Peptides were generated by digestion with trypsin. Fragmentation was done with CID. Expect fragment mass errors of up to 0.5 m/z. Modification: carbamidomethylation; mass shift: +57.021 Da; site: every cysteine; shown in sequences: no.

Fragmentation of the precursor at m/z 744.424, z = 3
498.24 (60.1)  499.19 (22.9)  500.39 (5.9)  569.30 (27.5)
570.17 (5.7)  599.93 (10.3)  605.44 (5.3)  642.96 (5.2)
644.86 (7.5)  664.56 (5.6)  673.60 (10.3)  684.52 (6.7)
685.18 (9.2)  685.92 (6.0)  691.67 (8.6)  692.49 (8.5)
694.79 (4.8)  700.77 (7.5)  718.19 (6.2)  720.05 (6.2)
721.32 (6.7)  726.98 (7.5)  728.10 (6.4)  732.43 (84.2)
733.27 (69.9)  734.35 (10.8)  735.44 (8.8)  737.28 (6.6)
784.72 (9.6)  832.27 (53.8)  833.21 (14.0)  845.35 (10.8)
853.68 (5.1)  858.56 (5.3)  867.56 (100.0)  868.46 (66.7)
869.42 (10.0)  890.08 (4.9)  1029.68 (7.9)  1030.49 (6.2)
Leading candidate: RVPIVVTGNDFSTLYAPLIR - very likely
Modified residues: none | Formula: C103H167N27O28 | Monoisotopic mass: 2230.2474 Da | Backbone bonds with an ion: 6 of 19 | Neutral mass: 2230.250 Da
Peak assignments:
| m/z | ion |
|---|---|
| 498.24 | y4 |
| 499.19 | y4 isotope |
| 569.30 | y5 |
| 570.17 | y5 isotope |
| 599.93 | b11++ |
| 664.56 | b6 |
| 685.18 | b13-H2O++ or b13-NH3++ |
| 732.43 | y6 |
| 784.72 | y14++ |
| 832.27 | b15++ |
| 845.35 | y7 |
| 867.56 | b16++ |